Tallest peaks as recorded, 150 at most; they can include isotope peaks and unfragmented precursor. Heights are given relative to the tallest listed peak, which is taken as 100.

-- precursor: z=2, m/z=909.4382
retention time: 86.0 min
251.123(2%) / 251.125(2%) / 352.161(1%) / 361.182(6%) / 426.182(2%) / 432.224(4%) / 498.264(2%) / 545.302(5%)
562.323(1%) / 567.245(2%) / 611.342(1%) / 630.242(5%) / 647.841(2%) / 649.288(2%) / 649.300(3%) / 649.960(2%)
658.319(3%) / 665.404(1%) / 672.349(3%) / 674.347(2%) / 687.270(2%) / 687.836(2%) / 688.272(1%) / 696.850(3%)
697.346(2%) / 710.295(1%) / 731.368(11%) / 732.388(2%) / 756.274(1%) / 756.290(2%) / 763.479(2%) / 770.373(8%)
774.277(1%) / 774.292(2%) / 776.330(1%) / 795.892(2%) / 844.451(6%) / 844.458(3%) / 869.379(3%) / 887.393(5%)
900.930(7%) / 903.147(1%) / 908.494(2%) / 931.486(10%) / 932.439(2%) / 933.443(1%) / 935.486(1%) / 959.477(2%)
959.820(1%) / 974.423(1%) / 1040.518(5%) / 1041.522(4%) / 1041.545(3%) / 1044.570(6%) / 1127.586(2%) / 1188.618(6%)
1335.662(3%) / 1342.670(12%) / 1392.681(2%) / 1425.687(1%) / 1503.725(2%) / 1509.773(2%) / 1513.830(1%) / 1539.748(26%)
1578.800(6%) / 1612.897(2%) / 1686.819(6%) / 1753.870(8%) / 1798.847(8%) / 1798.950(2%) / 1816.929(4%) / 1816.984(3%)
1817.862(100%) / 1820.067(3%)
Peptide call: MFFGM[+15.9949]GSLSLGELAGER (high, 99%)
Mods: oxidation on M5
Monoisotopic mass: 1816.8488 Da
Explained intensity: 68%
Bonds covered: 14 of 16
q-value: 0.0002
Annotation: 1817.862 (parent), 1539.748 (y15), 731.368 (y7), 931.486 (y9), 770.373 (y15^2+), 900.930 (parent-NH3^2+), 1188.618 (y12), 361.182 (y3), 844.451 (y8), 1686.819 (y16), 1044.570 (y10), 545.302 (y5), 887.393 (b8), 630.242 (b5), 432.224 (y4), 696.850 (y14^2+), 1335.662 (y13), 869.379 (b8-H2O), 426.182 (b3), 251.123 (a2), 756.290 (b7-H2O), 674.347 (y6), 1392.681 (y14), 697.346 (y14^2+ M+1), 687.270 (b6), 774.292 (b7), 687.836 (y14-H2O^2+), 710.295 (b7-CH4SO), 688.272 (b6 M+1), 974.423 (b9)

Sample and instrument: Proteins extracted in SDT buffer at 95°C, FASP digestion with trypsin, peptides extracted with formic acid/acetonitrile into PEG-preloaded vials; nanoLC (RSLC, 2-column, 108 min) DDA on timsTOF HT. Digestion protease: trypsin. The instrument in this experiment was timsTOF HT.